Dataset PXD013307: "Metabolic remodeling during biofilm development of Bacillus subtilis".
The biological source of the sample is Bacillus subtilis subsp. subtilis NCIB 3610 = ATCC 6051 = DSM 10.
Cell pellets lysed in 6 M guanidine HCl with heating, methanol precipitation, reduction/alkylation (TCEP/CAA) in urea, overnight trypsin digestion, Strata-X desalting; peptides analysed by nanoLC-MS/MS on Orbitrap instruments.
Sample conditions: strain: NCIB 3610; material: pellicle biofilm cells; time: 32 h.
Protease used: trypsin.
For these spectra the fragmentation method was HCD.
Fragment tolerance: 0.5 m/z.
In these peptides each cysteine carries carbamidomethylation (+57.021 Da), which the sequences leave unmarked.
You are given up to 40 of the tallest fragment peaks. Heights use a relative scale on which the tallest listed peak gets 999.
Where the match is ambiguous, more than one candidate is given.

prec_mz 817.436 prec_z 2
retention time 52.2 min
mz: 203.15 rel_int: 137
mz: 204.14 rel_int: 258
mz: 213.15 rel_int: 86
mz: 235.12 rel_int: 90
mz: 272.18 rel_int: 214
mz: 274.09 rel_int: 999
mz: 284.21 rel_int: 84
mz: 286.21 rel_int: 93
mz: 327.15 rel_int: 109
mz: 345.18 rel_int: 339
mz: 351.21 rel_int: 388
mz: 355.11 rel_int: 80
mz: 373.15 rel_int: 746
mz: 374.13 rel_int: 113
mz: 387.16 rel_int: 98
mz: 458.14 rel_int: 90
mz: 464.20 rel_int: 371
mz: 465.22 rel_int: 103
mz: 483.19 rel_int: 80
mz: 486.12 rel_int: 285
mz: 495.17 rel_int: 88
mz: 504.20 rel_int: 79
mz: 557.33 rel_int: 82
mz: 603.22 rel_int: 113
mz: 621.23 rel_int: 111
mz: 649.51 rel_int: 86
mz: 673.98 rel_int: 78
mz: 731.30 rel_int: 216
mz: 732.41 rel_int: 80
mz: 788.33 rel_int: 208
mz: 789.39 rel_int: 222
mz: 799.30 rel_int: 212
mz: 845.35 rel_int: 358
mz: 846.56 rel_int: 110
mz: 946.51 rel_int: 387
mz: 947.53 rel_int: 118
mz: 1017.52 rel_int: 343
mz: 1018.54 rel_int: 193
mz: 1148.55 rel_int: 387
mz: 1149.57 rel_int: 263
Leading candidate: SDAVIMATGGPGIIFGK (prob. 0.99)
Mods: none; Monoisotopic mass: 1632.8545 Da; Cleavages seen: 12 of 16; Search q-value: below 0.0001; Organism: Bacillus subtilis; Order not shown by the fragments: S1-D2, P11-I13, G16-K17
Peaks accounted for:
* 203.15 = b2+
* 204.14 = y2+
* 274.09 = b3+
* 345.18 = a4+
* 351.21 = y3+
* 355.11 = b4-H2O+
* 373.15 = b4+
* 374.13 = b4+ 13C
* 458.14 = a5+
* 464.20 = y4+
* 465.22 = y4+ 13C
* 486.12 = b5+
* 731.30 = y7+
* 732.41 = y7+ 13C
* 788.33 = y8+
* 789.39 = b8+
* 845.35 = y9+
* 946.51 = y10+
* 947.53 = y10+ 13C
* 1017.52 = y11+
* 1018.54 = y11+ 13C
* 1148.55 = y12+
* 1149.57 = y12+ 13C